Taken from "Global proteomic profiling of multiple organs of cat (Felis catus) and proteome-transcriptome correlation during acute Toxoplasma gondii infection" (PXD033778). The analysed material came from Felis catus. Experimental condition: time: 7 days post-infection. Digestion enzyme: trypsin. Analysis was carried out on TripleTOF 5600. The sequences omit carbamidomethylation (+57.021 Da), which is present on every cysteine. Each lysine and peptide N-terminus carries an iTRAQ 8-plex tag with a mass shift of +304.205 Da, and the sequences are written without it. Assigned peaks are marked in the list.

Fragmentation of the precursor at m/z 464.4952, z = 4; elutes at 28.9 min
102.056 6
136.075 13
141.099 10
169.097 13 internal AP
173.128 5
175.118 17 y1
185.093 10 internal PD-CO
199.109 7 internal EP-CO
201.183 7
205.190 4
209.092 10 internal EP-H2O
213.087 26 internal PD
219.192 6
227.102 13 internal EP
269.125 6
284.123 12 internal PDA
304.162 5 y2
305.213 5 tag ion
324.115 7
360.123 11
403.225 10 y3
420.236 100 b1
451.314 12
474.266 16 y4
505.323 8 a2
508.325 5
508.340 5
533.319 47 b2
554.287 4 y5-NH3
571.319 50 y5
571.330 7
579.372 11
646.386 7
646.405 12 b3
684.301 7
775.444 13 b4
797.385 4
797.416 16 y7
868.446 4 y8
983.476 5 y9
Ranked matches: {"DILEPDAPEPAVER": "99%"}
Bonds covered: 12 of 13; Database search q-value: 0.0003; From protein: Gasdermin D (GSDMD, A0ABI7VV25); Location: 63-76; Order taken from the database: P8-E9